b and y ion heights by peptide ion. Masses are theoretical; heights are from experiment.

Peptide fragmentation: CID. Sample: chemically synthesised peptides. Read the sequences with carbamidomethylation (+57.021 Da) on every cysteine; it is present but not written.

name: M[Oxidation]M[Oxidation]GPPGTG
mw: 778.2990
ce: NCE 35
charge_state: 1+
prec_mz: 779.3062
moz: [295.078, 331.161, 352.100, 428.214, 449.152, 485.235, 546.205, 603.227, 632.271, 704.274]
ab: [3, 7, 2, 100, 9, 76, 3, 24, 3, 51]
ion: ["b2", "y4", "b3", "y5", "b4", "y6", "b5", "b6", "y7", "b7"]

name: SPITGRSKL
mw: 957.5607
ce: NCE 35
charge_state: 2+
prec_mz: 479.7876
moz: [185.092, 260.197, 298.176, 331.203, 347.229, 387.745, 399.224, 414.240, 436.272, 456.245, 503.330, 560.352, 612.346, 661.399, 699.378, 774.483, 827.473]
ab: [14, 2, 20, 5, 3, 42, 17, 70, 55, 3, 2, 49, 6, 100, 4, 31, 4]
ion: ["b2", "y2", "b3", "y6 2+", "y3", "y7 2+", "b4", "b8 2+", "y8 2+", "b5", "y4", "y5", "b6", "y6", "b7", "y7", "b8"]

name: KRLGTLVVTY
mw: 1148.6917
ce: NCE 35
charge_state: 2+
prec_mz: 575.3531
moz: [182.081, 283.129, 285.203, 335.224, 382.197, 384.758, 398.287, 434.292, 455.309, 481.266, 484.816, 556.357, 669.441, 752.419, 768.509, 865.503, 867.577, 968.625, 1021.604]
ab: [9, 56, 5, 1, 6, 22, 3, 33, 2, 2, 96, 2, 15, 4, 75, 1, 100, 5, 3]
ion: ["y1", "y2", "b2", "b6 2+", "y3", "b7 2+", "b3", "b8 2+", "b4", "y4", "b9 2+", "b5", "b6", "y7", "b7", "y8", "b8", "b9", "y9"]

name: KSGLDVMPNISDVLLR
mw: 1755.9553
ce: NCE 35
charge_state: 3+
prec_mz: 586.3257
moz: [175.119, 288.203, 351.711, 366.191, 386.240, 401.287, 408.253, 414.718, 471.739, 500.355, 501.267, 513.801, 528.281, 571.797, 579.321, 600.335, 615.382, 629.311, 678.845, 686.369, 702.414, 731.376, 735.387, 742.911, 791.929, 814.937, 815.499, 929.541, 942.471, 1026.594, 1055.555]
ab: [2, 11, 6, 2, 2, 21, 6, 2, 10, 18, 7, 94, 70, 27, 5, 19, 41, 21, 22, 2, 100, 77, 16, 1, 12, 4, 11, 3, 19, 7, 3]
ion: ["y1", "y2", "y6 2+", "b7 2+", "b4", "y3", "y7 2+", "b8 2+", "b9 2+", "y4", "b5", "y9 2+", "b10 2+", "b11 2+", "y10 2+", "b6", "y5", "b12 2+", "b13 2+", "y12 2+", "y6", "b7", "b14 2+", "y13 2+", "b15 2+", "y15 2+", "y7", "y8", "b9", "y9", "b10"]

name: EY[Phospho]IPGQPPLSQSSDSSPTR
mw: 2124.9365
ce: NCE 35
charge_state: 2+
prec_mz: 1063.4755
moz: [373.080, 460.251, 486.164, 547.283, 679.831, 749.342, 768.296, 820.897, 836.374, 865.349, 877.439, 962.402, 964.433, 1051.465, 1075.486, 1261.602, 1290.577, 1358.655, 1486.713, 1543.735, 1579.668, 1640.787, 1753.871]
ab: [2, 1, 8, 3, 8, 2, 31, 57, 4, 1, 14, 1, 3, 5, 2, 2, 2, 100, 2, 1, 1, 11, 2]
ion: ["b2", "y4", "b3", "y5", "y13 2+", "y7", "b6", "y16 2+", "y8", "b7", "y17 2+", "b8", "y9", "y10", "b9", "y12", "b11", "y13", "y14", "y15", "b14", "y16", "y17"]

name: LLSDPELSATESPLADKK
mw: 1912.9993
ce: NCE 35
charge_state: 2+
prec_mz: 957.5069
moz: [275.208, 390.235, 429.234, 461.272, 630.346, 655.330, 671.409, 694.867, 743.393, 758.441, 768.414, 800.907, 844.423, 855.446, 884.454, 887.483, 900.965, 926.483, 988.531, 1027.531, 1059.568, 1146.600, 1156.573, 1243.605, 1259.684, 1485.780, 1524.779, 1639.806, 1687.839]
ab: [2, 2, 3, 2, 6, 4, 10, 1, 100, 15, 7, 10, 21, 6, 1, 7, 2, 7, 13, 2, 12, 24, 4, 4, 8, 13, 1, 5, 2]
ion: ["y2", "y3", "b4", "y4", "y12 2+", "b6", "y6", "y13 2+", "y14 2+", "y7", "b7", "y15 2+", "y16 2+", "b8", "b17 2+", "y8", "y17 2+", "b9", "y9", "b10", "y10", "y11", "b11", "b12", "y12", "y14", "b15", "b16", "y16"]

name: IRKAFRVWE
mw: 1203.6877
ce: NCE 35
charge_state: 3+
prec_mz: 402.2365
moz: [148.060, 235.166, 270.192, 295.158, 308.700, 334.140, 386.751, 398.287, 436.285, 468.259, 469.325, 529.325, 546.309, 589.309, 736.378]
ab: [18, 4, 4, 6, 2, 3, 43, 2, 15, 2, 1, 100, 2, 4, 3]
ion: ["y1", "b4 2+", "b2", "y4 2+", "b5 2+", "y2", "b6 2+", "b3", "b7 2+", "y7 2+", "b4", "b8 2+", "y8 2+", "y4", "y5"]

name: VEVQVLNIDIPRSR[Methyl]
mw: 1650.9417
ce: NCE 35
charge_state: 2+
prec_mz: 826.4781
moz: [276.167, 328.187, 456.245, 492.783, 529.320, 555.314, 598.859, 642.405, 662.888, 668.398, 688.898, 712.423, 757.432, 782.441, 870.516, 895.525, 984.559, 1010.552, 1097.643, 1123.636, 1196.711, 1324.770, 1463.822]
ab: [1, 2, 7, 2, 10, 7, 2, 100, 3, 6, 1, 26, 2, 13, 2, 11, 4, 15, 3, 1, 3, 1, 6]
ion: ["y2", "b3", "b4", "y8 2+", "y4", "b5", "y10 2+", "y5", "y11 2+", "b6", "b12 2+", "y12 2+", "y6", "b7", "y7", "b8", "y8", "b9", "y9", "b10", "y10", "y11", "b13"]

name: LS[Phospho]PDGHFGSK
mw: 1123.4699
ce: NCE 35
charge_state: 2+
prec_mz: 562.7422
moz: [234.145, 281.090, 291.166, 374.175, 422.701, 438.235, 493.169, 506.200, 550.191, 575.294, 632.315, 687.250, 747.342, 834.318, 844.395, 891.340, 978.372]
ab: [3, 52, 9, 2, 62, 16, 14, 22, 2, 3, 27, 14, 4, 3, 100, 2, 3]
ion: ["y2", "b2", "y3", "y7 2+", "y8 2+", "y4", "b4", "y9 2+", "b5", "y5", "y6", "b6", "y7", "b7", "y8", "b8", "b9"]

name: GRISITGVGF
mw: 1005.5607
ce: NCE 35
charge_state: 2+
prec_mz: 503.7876
moz: [166.086, 214.130, 223.108, 322.176, 327.214, 379.198, 392.737, 414.246, 421.248, 480.245, 527.330, 593.329, 628.378, 685.399, 784.468, 793.445, 841.489]
ab: [15, 2, 55, 3, 2, 15, 13, 2, 24, 20, 18, 2, 13, 8, 100, 2, 25]
ion: ["y1", "b2", "y2", "y3", "b3", "y4", "b8 2+", "b4", "b9 2+", "y5", "b5", "y6", "b6", "b7", "b8", "y8", "b9"]

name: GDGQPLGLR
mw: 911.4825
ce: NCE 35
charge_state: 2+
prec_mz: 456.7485
moz: [173.056, 175.119, 229.658, 230.077, 278.184, 288.203, 342.214, 345.224, 358.136, 370.724, 428.238, 555.361, 568.273, 738.378, 740.441]
ab: [2, 3, 9, 2, 2, 2, 2, 11, 21, 3, 3, 100, 5, 2, 3]
ion: ["b2", "y1", "y4 2+", "b3", "y5 2+", "y2", "y6 2+", "y3", "b4", "y7 2+", "y8 2+", "y5", "b6", "b8", "y7"]

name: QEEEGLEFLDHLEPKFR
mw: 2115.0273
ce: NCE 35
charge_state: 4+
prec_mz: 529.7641
moz: [258.108, 274.171, 309.512, 322.187, 385.549, 395.235, 434.572, 450.282, 463.764, 477.586, 515.280, 516.194, 521.277, 534.288, 547.335, 573.215, 577.819, 620.316, 651.354, 663.330, 676.378, 686.299, 715.875, 785.357, 800.928, 815.342, 926.521]
ab: [1, 60, 6, 6, 7, 2, 54, 5, 14, 31, 16, 15, 86, 2, 6, 5, 52, 35, 100, 1, 2, 4, 52, 8, 1, 4, 1]
ion: ["b2", "y4 2+", "y7 3+", "y2", "y9 3+", "y6 2+", "y10 3+", "y3", "y7 2+", "y11 3+", "y12 3+", "b4", "y8 2+", "y13 3+", "y4", "b5", "y9 2+", "y15 3+", "y10 2+", "y16 3+", "y5", "b6", "y11 2+", "b13 2+", "y13 2+", "b7", "y7"]